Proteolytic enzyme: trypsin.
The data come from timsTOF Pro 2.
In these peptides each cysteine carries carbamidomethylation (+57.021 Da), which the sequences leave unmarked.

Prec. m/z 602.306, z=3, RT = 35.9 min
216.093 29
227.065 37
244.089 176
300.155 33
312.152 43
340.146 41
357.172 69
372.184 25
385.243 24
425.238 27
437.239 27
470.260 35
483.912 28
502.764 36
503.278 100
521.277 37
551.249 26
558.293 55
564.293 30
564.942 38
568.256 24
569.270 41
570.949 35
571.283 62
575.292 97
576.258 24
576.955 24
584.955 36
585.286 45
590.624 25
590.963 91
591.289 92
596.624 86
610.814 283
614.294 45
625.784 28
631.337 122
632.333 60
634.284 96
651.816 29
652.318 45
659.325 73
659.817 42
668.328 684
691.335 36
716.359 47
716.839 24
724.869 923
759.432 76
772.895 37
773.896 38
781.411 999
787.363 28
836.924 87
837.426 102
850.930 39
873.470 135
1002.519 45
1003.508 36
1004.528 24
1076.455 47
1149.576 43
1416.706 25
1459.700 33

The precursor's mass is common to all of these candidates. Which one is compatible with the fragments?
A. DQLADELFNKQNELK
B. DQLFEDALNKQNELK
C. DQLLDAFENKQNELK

C: DQLLDAFENKQNELK.

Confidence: 0.99
Peak identities: 503.278 [y4]; 631.337 [y5]; 759.432 [y6]; 873.470 [y7]; 437.239 [y7^2]; 1002.519 [y8]; 1149.576 [y9]; 575.292 [y9^2]; 610.814 [y10^2]; 668.328 [y11^2]; 724.869 [y12^2]; 781.411 [y13^2]; 521.277 [y13^3]; 244.089 [b2]; 357.172 [b3]; 470.260 [b4]; 585.286 [b5]; 651.816 [b11^2]; 659.325 [y11-H2O^2]; 659.817 [y11-NH3^2]; 716.359 [y12-NH3^2]; 772.895 [y13-NH3^2]; 836.924 [y14-NH3^2]; 227.065 [b2-NH3]; 340.146 [b3-NH3]; 568.256 [b5-NH3]; 216.093 [a2]; 596.624 [precursor-NH3^3]; 300.155 [internal LDA]; 372.184 [internal ENK]; 652.318 [b11^2 iso1]; 837.426 [y14-NH3^2 iso1]